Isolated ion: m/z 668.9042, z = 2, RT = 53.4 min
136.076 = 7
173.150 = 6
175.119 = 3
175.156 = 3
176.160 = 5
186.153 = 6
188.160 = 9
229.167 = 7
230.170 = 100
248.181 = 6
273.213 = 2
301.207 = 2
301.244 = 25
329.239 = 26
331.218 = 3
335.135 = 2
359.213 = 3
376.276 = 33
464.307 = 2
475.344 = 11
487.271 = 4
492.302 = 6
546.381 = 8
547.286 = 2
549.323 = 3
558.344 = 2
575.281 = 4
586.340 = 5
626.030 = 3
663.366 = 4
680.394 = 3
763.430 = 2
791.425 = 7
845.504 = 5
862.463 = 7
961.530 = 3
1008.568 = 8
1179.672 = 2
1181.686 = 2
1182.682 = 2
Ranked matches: {"[TMT6plex]-VYGNQAVK[TMT6plex]": 0.99}
Monoisotopic mass: 1335.7916 Da | Matched intensity: 75% | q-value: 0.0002 | Organism: Emiliania huxleyi | Residues the ladder does not order: none
Labelled peaks: 136.076 is Y immonium, 230.170 is tag ion, 301.244 is a1, 329.239 is b1, 335.135 is int(YGN), 376.276 is y1, 464.307 is a2, 475.344 is y2, 492.302 is b2, 546.381 is y3, 549.323 is b3, 663.366 is b4, 763.430 is a5, 791.425 is b5, 845.504 is y6, 862.463 is b6, 961.530 is b7, 1008.568 is y7

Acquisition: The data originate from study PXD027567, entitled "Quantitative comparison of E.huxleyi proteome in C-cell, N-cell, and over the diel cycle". The sample was prepared from Emiliania huxleyi. The peptides come from proteins digested with trypsin. The instrument in this experiment was Q Exactive HF; ions were fragmented by HCD.